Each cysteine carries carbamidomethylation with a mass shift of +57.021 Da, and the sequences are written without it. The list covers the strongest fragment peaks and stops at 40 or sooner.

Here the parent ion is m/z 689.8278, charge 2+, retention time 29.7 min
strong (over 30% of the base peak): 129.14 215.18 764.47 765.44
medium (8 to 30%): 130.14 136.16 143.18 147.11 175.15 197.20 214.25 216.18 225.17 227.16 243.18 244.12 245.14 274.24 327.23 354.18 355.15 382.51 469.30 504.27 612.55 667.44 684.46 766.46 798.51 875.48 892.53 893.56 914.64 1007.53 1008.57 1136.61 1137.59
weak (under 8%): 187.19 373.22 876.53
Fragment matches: 175.15 -> y1 +R | 274.24 -> y2 +V | 667.44 -> y5 +YTE | 764.47 -> y6 +P | 892.53 -> y7 +Q | 1007.53 -> y8 +D | 1136.61 -> y9 +E | 243.18 -> b2 +EI | 875.48 -> b7 | 225.17 -> b2-H2O | 354.18 -> b3-H2O | 469.30 -> b4-H2O | 215.18 -> a2 | 504.27 -> y4 or y8^2 | 136.16 -> immonium Y | 765.44 -> y6 M+1 | 876.53 -> b7 M+1 | 893.56 -> y7 M+1 | 1137.59 -> y9 M+1
Suggested sequence: EIEDQPYTEVR
P(correct): 99%
Chemical formula: C59H91N15O23
Monoisotopic mass: 1377.6412 Da

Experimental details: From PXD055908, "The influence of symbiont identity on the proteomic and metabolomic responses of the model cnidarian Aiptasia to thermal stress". This sample is of Exaiptasia diaphana origin. Conditions of this sample: material: host tissue fraction (symbionts removed). Proteins were subjected to digestion with trypsin. Measured on Orbitrap Fusion Lumos (HCD). Fragments were measured at unit resolution, so match them within 0.5 m/z.